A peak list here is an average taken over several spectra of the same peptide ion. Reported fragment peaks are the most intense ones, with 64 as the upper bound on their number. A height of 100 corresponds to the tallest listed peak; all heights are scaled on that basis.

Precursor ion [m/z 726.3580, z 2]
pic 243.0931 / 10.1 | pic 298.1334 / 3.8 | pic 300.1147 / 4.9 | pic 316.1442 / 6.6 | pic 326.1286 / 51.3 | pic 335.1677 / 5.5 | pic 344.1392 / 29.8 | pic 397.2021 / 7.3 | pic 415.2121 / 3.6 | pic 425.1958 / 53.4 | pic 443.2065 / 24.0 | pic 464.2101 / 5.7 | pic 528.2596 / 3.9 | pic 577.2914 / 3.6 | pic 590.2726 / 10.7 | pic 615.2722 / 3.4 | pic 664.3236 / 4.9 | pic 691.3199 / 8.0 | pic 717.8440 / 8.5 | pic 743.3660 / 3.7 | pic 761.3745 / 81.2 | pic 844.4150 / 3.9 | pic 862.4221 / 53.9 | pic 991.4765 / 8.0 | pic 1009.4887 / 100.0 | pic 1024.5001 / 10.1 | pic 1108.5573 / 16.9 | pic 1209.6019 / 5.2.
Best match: [Acetyl]-AETVFTPSLEGMK
Reliability: 99%
Modified residues: acetylation on the N-terminus
Chemical formula: C64H102N14O22S
Explained peaks:
ion	m/z
b2	243.09
a3	316.14
b3-H2O	326.13
y3	335.17
b3	344.14
a4	415.21
b4-H2O	425.20
b4	443.21
y4	464.21
y5	577.29
b5	590.27
internal-PSLEGM	615.27
y6	664.32
b6	691.32
y7-H2O	743.37
y7	761.37
y8-H2O	844.42
y8	862.42
y9-H2O	991.48
y9	1009.49
y10	1108.56
y11	1209.60

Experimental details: Origin (species): Zea mays. Spectra were acquired by CID fragmentation.